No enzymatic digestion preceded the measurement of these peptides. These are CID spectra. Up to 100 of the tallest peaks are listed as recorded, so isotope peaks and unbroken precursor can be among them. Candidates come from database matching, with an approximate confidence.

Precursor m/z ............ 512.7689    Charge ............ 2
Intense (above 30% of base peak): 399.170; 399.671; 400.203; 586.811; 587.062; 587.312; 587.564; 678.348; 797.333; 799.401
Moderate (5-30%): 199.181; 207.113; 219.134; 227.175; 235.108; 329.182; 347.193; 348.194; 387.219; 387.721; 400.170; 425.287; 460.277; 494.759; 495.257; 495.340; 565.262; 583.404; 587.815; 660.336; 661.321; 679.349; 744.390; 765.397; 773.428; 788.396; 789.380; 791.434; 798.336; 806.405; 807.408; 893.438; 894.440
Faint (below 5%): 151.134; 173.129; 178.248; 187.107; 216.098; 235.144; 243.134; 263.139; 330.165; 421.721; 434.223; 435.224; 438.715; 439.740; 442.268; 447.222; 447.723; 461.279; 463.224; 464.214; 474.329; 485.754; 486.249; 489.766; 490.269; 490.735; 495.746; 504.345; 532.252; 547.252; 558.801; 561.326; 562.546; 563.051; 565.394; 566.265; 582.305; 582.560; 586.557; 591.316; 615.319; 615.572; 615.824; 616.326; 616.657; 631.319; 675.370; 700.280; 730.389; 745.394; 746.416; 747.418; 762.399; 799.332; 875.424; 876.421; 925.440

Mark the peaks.
219.134: y2
347.193: y3
460.277: y4
561.326: y5
675.370: y6
762.399: y7
263.139: b2
464.214: b4
565.262: b5
678.348: b6
806.405: b7
893.438: b8
329.182: y3-H2O
330.165: y3-NH3
442.268: y4-H2O
744.390: y7-H2O
547.252: b5-H2O
660.336: b6-H2O
661.321: b6-NH3
788.396: b7-H2O
789.380: b7-NH3
875.424: b8-H2O
235.144: a2
348.194: y3 13C
461.279: y4 13C
566.265: b5 13C
679.349: b6 13C
745.394: y7-H2O 13C
807.408: b7 13C
876.421: b8-H2O 13C

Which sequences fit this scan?
VYSNTIQSI [85%]; or VYSNTIQSL [10%]

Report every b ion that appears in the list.
b2, b4, b5, b6, b7 and b8.

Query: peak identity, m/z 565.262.
m/z 565.262 corresponds to b5, i.e. the first 5 residues (VYSNT), charge 1+.

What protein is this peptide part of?
Guanine nucleotide-binding protein G(i) subunit alpha-3 (GNAI3, P08754), residues 73 to 81 (shared; other genes: 3).